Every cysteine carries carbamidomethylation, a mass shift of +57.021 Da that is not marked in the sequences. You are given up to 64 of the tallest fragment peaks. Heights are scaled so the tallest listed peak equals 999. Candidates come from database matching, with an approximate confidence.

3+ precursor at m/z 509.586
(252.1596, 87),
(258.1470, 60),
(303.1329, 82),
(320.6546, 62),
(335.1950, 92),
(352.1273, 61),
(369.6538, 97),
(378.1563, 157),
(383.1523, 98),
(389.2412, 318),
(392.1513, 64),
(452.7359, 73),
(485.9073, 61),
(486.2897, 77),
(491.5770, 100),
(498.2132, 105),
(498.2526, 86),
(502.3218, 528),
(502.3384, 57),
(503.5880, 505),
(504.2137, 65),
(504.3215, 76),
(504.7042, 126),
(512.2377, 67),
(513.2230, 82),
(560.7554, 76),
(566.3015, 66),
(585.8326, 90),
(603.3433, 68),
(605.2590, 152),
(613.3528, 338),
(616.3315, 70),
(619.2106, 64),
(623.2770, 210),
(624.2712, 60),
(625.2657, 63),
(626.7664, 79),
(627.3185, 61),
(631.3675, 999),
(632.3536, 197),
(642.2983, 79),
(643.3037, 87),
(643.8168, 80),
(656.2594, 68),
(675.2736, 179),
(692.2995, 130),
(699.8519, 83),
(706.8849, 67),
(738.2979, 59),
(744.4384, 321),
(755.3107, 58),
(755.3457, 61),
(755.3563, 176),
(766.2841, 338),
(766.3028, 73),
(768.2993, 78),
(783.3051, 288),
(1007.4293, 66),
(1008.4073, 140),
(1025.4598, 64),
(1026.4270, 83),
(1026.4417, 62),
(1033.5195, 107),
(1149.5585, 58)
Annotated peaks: 389.2412 [y3 +LEK] | 502.3218 [y4 +L] | 631.3675 [y5 +E] | 744.4384 [y6 +L] | 452.7359 [y7 2+ +C] | 1033.5195 [y8 +E] | 643.3037 [y10 2+ +HD] | 699.8519 [y11 2+ +I] | 623.2770 [b5] | 783.3051 [b6 +C] | 392.1513 [b6 2+] | 513.2230 [b8 2+ +LE] | 258.1470 [y2-H2O] | 613.3528 [y5-H2O] | 605.2590 [b5-H2O] | 303.1329 [b5-H2O 2+] | 766.2841 [b6-NH3] | 383.1523 [b6-H2O 2+] | 1007.4293 [b8-H2O] | 1008.4073 [b8-NH3] | 504.2137 [b8-H2O 2+] | 504.7042 [b8-NH3 2+] | 560.7554 [b9-H2O 2+] | 755.3107 [a6] | 503.5880 [parent-H2O 3+]
Match: QIHDECLELLEK
Reliability: almost certain
Competing matches: none in contention
PTMs: only the fixed ones
Formula: C65H107N17O23S
Theoretical neutral mass: 1525.7446 Da
Bonds covered: 8 of 11
Residues whose order the peaks leave open: H3-D4, L10-K12

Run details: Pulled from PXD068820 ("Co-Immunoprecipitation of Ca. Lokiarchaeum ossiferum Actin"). Biological source: Candidatus Lokiarchaeum ossiferum. Conditions of this sample: material: formaldehyde-crosslinked cell lysate; treatment: anti-Lokiactin antibody pull-down; extract: immunoprecipitation, on-bead digest. Cleaved with trypsin. Spectra from timsTOF HT.